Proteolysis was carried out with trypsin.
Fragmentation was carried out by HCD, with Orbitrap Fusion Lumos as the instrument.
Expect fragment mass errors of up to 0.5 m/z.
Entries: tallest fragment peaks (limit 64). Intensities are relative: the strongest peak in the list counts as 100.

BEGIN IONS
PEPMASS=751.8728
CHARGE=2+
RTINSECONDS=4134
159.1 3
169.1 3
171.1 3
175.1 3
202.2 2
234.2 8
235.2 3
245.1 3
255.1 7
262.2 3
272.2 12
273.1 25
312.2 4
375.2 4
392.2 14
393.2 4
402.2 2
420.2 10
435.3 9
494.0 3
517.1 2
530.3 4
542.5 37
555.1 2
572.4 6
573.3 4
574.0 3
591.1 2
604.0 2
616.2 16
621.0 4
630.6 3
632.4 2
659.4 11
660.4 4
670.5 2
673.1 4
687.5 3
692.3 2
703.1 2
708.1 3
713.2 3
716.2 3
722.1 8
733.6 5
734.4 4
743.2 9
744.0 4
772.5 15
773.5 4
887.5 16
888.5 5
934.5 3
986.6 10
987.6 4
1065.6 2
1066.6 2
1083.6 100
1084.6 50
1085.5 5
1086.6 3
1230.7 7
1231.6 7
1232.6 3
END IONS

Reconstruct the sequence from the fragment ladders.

Since the precursor at m/z 751.8728 has charge 2+, its neutral mass is 1501.731 Da.

In the y series, reading runs from the C-terminus and begins at water plus a proton (19.018):
y1 175.1: +156.1 = R
y2 272.2: +97.1 = P
y3 435.3: +163.1 = Y
y4 572.4: +137.1 = H
y5 659.4: +87.0 = S
y6 772.5: +113.1 = L/I
y7 887.5: +115.0 = D
y8 986.6: +99.1 = V
y9 1083.6: +97.0 = P
y10 1230.7: +147.1 = F
Remaining mass between the last y ion and MH+: 272.0 = residues left unassigned

Take a proton (1.007) as the start and read the b series from the N-terminus:
b2 159.1: +158.1 = a gap consistent with A + S, or G + T
b3 273.1: +114.0 = N
b4 420.2: +147.1 = F
b 1231.6: +811.4 = residues left unassigned
From the final b ion to the full peptide (MH+, water subtracted): 253.1 = a gap consistent with P + R

What the steps support is <gap 158.1>NFPVDLSHYPR; they leave the rest open. Read L as L or I.

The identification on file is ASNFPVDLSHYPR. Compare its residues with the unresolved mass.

158.1 = AS (calculated 158.069)
Whole peptide: calculated 1501.731 Da, measured 1501.731.

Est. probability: 0.99
Annotated peaks: 175.1 -> y1, 272.2 -> y2, 435.3 -> y3, 572.4 -> y4, 659.4 -> y5, 772.5 -> y6, 887.5 -> y7, 986.6 -> y8, 1083.6 -> y9, 542.5 -> y9++, 1230.7 -> y10, 616.2 -> y10++, 159.1 -> b2, 273.1 -> b3, 420.2 -> b4, 1231.6 -> b11, 1065.6 -> y9-H2O, 402.2 -> b4-H2O, 245.1 -> a3, 392.2 -> a4, 743.2 -> p-H2O++, 660.4 -> y5 13C, 773.5 -> y6 13C, 888.5 -> y7 13C, 987.6 -> y8 13C, 1084.6 -> y9 13C, 1232.6 -> b11 13C